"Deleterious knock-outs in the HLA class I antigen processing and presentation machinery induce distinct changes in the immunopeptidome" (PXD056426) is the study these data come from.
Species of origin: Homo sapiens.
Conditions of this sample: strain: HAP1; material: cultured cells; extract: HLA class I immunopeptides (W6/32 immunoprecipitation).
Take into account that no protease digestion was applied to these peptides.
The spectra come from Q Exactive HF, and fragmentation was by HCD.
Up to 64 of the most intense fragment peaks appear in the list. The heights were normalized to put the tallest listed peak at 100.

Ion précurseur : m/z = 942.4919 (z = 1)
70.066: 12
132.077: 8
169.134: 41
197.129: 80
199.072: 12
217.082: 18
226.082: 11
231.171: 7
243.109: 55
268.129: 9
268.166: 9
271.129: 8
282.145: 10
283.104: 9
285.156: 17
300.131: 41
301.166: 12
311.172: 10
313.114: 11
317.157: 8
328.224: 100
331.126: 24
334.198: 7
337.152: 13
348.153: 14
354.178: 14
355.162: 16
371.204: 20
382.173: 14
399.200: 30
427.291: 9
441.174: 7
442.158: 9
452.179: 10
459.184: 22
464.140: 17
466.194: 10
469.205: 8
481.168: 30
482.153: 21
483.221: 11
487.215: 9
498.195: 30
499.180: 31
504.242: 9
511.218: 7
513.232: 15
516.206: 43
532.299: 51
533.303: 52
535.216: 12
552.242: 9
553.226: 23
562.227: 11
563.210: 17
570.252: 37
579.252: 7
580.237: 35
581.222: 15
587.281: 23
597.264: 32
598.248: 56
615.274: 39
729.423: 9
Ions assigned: 231.171 is y2; 328.224 is y3; 427.291 is y4; 217.082 is b2; 331.126 is b3; 459.184 is b4; 516.206 is b5; 615.274 is b6; 441.174 is b4-18; 442.158 is b4-17; 498.195 is b5-18; 499.180 is b5-17; 597.264 is b6-18; 598.248 is b6-17; 587.281 is a6; 285.156 is internal-QGV; 300.131 is internal-NQG; 399.200 is internal-NQGV; 70.066 is Imm-P
Candidates, best first: {"SENQGVPVL": 0.99}
Elemental formula: C40H67N11O15 | Theoretical neutral mass: 941.4818 Da | Matched intensity: 40% | Species: Homo sapiens